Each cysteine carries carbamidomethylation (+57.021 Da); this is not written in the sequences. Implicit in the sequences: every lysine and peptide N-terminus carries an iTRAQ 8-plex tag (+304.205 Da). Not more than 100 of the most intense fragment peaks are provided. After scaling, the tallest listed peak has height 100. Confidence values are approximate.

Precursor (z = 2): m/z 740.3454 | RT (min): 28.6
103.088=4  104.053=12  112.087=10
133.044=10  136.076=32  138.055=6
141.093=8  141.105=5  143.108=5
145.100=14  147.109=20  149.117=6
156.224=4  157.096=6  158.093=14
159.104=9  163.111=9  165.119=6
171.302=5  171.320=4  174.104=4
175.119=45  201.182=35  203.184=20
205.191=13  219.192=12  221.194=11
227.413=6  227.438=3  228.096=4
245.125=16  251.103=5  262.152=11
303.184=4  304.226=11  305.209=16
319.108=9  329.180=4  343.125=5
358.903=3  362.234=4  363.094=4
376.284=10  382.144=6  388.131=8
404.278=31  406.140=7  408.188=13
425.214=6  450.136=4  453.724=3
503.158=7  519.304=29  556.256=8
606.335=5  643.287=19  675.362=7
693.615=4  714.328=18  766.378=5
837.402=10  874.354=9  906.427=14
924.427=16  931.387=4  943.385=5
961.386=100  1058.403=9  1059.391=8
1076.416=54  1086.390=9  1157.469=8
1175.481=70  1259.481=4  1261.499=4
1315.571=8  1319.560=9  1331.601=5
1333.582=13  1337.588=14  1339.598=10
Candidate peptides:
1. VDSCASMYSR, probability 99%
Bond coverage: 9 of 9; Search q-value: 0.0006
Peak assignments: 104.05 is immonium M, 112.09 is immonium R-NH3, 133.04 is immonium C(cam), 136.08 is immonium Y, 158.09 is y1-NH3, 175.12 is y1, 245.13 is y2-NH3, 251.10 is int(YS), 262.15 is y2, 319.11 is int(SCA), 363.09 is int(DSC), 376.28 is a1, 382.14 is int(SMY), 404.28 is b1, 406.14 is int(SCAS), 408.19 is y3-NH3, 425.21 is y3, 519.30 is b2, 556.26 is y4, 606.34 is b3, 643.29 is y5, 714.33 is y6, 766.38 is b4, 837.40 is b5, 874.35 is y7, 906.43 is b6-H2O, 924.43 is b6, 943.39 is y8-H2O, 961.39 is y8, 1058.40 is y9-H2O, 1059.39 is y9-NH3, 1076.42 is y9

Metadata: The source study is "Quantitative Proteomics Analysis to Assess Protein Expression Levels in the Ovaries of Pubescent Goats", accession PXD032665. This one is from Capra hircus. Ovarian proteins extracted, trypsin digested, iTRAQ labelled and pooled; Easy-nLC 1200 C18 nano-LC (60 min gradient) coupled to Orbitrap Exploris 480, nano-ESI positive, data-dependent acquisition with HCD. The digest was prepared with trypsin.